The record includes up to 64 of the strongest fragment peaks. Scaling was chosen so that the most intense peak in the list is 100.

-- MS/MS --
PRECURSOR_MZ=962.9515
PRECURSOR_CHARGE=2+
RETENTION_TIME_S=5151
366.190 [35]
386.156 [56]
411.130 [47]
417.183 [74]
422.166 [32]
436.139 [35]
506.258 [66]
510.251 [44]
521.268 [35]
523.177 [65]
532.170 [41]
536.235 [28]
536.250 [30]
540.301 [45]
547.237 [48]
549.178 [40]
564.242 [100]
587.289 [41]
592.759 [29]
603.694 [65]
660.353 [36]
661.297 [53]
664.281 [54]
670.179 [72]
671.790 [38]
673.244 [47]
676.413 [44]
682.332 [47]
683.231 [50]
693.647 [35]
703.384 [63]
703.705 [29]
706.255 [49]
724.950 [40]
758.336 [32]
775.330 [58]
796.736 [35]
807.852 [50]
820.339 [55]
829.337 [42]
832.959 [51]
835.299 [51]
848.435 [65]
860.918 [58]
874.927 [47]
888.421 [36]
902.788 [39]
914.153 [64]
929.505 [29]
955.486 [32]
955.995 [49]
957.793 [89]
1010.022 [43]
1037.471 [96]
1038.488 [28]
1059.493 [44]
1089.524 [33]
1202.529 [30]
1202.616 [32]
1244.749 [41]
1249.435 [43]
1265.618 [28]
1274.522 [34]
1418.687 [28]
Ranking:
  LGMDFPNLPYLEDGDTK 0.90
Mods: none
Calculated monoisotopic mass: 1923.8924 Da
Precursor mass error: -2.1 ppm
Cleavages seen: 6 of 16
Measured neutral mass: 1923.888 Da
Stretches of unproven order: L1-D4, P9-L11, E12-K17
Matched peaks:
564.242 b5
1037.471 y9
417.183 b4
775.330 b7
664.281 y6
661.297 b6
888.421 b8
536.250 a5

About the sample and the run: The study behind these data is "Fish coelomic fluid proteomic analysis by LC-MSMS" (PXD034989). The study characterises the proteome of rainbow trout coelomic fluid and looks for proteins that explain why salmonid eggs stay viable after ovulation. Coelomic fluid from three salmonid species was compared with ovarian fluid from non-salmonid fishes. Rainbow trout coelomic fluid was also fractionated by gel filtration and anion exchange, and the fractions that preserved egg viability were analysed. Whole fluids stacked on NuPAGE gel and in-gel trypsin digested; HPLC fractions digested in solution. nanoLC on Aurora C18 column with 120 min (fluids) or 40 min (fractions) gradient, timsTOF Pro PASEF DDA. Peptides were produced with trypsin as the protease. MS used: timsTOF Pro.